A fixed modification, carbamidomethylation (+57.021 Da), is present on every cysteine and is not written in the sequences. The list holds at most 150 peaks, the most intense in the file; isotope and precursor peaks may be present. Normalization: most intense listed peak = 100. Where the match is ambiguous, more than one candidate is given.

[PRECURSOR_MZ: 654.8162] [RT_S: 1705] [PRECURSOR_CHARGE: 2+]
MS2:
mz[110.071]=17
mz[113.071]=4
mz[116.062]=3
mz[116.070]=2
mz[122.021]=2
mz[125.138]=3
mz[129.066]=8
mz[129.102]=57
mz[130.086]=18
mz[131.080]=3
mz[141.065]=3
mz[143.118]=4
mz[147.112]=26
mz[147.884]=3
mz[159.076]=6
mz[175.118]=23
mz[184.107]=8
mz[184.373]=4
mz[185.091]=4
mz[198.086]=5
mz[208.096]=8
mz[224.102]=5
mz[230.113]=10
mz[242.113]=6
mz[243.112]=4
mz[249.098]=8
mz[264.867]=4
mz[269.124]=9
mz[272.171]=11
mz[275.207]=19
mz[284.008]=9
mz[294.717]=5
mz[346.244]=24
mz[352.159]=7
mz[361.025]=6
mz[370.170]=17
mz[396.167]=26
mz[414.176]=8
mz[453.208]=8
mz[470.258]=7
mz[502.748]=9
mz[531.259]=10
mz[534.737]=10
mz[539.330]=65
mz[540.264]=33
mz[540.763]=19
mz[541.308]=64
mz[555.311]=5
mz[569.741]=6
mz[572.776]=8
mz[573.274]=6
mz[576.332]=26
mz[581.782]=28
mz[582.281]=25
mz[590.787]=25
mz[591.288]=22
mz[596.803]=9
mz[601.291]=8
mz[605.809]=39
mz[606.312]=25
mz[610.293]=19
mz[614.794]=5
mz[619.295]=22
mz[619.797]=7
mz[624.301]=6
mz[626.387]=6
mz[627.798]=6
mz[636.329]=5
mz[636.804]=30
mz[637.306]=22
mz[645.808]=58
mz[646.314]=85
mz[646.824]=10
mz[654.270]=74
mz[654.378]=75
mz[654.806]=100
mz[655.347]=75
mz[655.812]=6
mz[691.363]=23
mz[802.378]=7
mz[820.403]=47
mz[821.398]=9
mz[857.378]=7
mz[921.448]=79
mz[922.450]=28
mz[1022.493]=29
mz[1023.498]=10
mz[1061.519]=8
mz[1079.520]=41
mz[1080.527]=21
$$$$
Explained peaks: 147.112 (y1 +K) | 275.207 (y2 +K) | 346.244 (y3 +A) | 576.332 (y5 +TE) | 691.363 (y6 +D) | 820.403 (y7 +E) | 921.448 (y8 +T) | 1022.493 (y9 +T) | 1079.520 (y10 +G) | 540.264 (y10++) | 590.787 (y11++ +T) | 619.295 (y12++ +G) | 129.066 (b2 +AG) | 230.113 (b3 +T) | 129.102 (y1-H2O) | 130.086 (y1-NH3) | 502.748 (y9-H2O++) | 1061.519 (y10-H2O) | 531.259 (y10-H2O++) | 581.782 (y11-H2O++) | 610.293 (y12-H2O++) | 269.124 (b4-H2O) | 370.170 (b5-H2O) | 645.808 (p-H2O++) | 131.080 (internal GT-CO) | 141.065 (internal GT-H2O) | 159.076 (internal GT) | 540.763 (y10++ isotope) | 582.281 (y11-H2O++ isotope) | 591.288 (y11++ isotope) | 619.797 (y12++ isotope) | 646.314 (p-H2O++ isotope) | 922.450 (y8 isotope) | 1023.498 (y9 isotope) | 1080.527 (y10 isotope)
Candidates, best first:
#1 AGTGTTEDTEAKK [0.99]
Modifications: none | Calculated mass: 1307.6205 Da | Error: -2.0 ppm | Explained intensity: 50% | Cleavages seen: 11 of 12 | Observed mass: 1307.618 Da | Order not fixed by the main ion series: T9-E10

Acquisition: Source organism: Homo sapiens. The fragmentation method was HCD.